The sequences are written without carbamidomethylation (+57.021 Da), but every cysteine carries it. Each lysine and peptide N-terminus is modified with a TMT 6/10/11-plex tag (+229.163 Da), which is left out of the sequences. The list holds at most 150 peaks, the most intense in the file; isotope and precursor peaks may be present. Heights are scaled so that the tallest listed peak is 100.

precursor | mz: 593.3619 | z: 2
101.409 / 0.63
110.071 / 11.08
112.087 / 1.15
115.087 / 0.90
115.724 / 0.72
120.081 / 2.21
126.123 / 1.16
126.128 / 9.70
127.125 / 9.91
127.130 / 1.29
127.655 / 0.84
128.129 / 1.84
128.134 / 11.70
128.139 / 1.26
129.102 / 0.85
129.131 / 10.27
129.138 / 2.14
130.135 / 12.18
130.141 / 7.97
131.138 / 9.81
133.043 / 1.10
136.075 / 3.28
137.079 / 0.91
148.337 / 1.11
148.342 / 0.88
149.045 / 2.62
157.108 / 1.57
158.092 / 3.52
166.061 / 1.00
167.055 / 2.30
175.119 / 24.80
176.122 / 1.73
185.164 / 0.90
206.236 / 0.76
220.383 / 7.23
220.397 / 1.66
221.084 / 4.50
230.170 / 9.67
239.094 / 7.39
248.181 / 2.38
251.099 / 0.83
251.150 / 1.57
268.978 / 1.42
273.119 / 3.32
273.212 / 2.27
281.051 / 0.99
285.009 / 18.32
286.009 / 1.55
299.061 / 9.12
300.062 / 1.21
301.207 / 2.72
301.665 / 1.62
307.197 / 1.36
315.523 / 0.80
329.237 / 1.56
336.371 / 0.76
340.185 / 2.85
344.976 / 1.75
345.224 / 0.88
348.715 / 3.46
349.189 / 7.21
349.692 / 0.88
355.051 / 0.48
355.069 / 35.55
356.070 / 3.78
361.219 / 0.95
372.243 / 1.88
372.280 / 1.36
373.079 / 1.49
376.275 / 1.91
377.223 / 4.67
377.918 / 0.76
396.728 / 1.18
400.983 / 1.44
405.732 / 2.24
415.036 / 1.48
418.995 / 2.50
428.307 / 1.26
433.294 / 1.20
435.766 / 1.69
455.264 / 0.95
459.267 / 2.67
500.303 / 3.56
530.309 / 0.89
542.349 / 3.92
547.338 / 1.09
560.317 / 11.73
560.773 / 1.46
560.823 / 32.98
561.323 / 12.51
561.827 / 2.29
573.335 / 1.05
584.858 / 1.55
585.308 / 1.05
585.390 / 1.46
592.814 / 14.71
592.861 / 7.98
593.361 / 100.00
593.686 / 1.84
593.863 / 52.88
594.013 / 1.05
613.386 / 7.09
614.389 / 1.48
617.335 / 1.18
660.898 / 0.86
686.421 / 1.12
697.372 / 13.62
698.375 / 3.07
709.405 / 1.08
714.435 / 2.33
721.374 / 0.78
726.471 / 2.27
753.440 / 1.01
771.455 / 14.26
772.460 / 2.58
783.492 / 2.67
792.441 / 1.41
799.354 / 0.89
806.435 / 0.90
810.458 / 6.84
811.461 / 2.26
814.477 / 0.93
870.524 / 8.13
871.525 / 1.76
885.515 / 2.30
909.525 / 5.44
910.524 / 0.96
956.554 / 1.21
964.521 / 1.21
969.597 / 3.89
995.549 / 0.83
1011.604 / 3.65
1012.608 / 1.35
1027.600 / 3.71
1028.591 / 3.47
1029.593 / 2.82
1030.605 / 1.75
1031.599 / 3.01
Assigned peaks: 175.119 is y1; 573.335 is y5; 686.421 is y6; 814.477 is y7; 885.515 is y8; 301.207 is b1; 372.243 is b2; 500.303 is b3; 613.386 is b4; 726.471 is b5; 783.492 is b6; 1011.604 is b8; 157.108 is y1-H2O; 158.092 is y1-NH3; 273.119 is y2-NH3; 273.212 is a1; 585.390 is a4; 593.361 is precursor++; 112.087 is immonium R-NH3; 230.170 is whole tag; 126.123 is tag reporter; 126.128 is tag reporter; 127.125 is tag reporter; 127.130 is tag reporter; 128.129 is tag reporter; 128.134 is tag reporter; 128.139 is tag reporter; 129.131 is tag reporter; 129.138 is tag reporter; 130.135 is tag reporter; 130.141 is tag reporter; 131.138 is tag reporter; 176.122 is y1 13C; 593.863 is precursor++ 13C; 614.389 is b4 13C; 1012.608 is b8 13C
Rank 1: AAQILGIDR
Probability: 0.99
Other possibilities: -
Modifications: only the fixed ones
Formula: C49[13C]4H93N14[15N]O15
Error: +1.0 ppm
Intensity explained: 46%
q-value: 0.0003
Order not shown by the fragments: I7-D8

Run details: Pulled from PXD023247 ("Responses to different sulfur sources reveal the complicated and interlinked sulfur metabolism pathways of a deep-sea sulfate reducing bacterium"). Sample source (organism): Oceanidesulfovibrio marinus. Recorded for this sample: run type: fraction series; strain: CS1; material: cells. Protease for the digest: trypsin. Peptides were fragmented with HCD and the spectra were recorded on Q Exactive Plus.